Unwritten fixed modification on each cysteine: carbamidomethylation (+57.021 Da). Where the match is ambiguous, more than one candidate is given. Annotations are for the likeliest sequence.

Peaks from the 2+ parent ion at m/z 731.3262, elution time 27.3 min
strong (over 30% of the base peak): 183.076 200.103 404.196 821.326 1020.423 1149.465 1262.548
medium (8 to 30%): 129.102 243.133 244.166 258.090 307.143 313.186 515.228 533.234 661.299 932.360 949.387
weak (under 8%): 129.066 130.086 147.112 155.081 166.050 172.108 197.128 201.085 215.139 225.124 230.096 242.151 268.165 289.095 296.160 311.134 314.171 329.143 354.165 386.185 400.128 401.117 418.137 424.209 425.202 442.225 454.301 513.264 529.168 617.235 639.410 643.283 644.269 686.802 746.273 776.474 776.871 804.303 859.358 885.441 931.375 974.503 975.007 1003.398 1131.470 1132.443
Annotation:
y1 +K: 147.11
y2 +C: 307.14
y3 +P: 404.20
y4 +E: 533.23
y5 +Q: 661.30
y6 +C: 821.33
y7 +Q: 949.39
y8 +A: 1020.42
y9 +E: 1149.47
y10 +L: 1262.55
b2 +AQ: 200.10
b3 +L: 313.19
b4 +E: 442.23
b5 +A: 513.26
y1-H2O: 129.10
y1-NH3: 130.09
y3-H2O: 386.19
y4-H2O: 515.23
y5-H2O: 643.28
y5-NH3: 644.27
y6-NH3: 804.30
y7-H2O: 931.38
y7-NH3: 932.36
y8-NH3: 1003.40
y9-NH3: 1132.44
y11-H2O++: 686.80
b2-NH3: 183.08
b3-NH3: 296.16
b4-NH3: 425.20
a2: 172.11
int(EA): 201.09
int(LE-CO): 215.14
int(LE-H2O): 225.12
int(PC-CO): 230.10
int(QL): 242.15
int(LE): 243.13
int(PC): 258.09
int(QC): 289.10
int(EAQ-H2O): 311.13
int(LEA): 314.17
int(EAQ): 329.14
int(CQE-H2O): 400.13
int(CQE): 418.14
Best candidate: AQLEAQCQEPCK - secure, 99%
Monoisotopic mass: 1460.6388 Da
Error: -0.7 ppm
Explained intensity: 86%
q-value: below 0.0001
Taxon: Homo sapiens
Precursor neutral mass: 1460.638 Da
Order not fixed by the main ion series: A1-Q2

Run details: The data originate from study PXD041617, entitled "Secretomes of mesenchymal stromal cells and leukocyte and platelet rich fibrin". Species of origin: Homo sapiens. Sample conditions: material: L-PRF conditioned medium; extract: conditioned medium, 3 kDa ultrafiltration. The proteins had been digested by trypsin. MS2 spectra: HCD, acquired on LTQ Orbitrap Elite.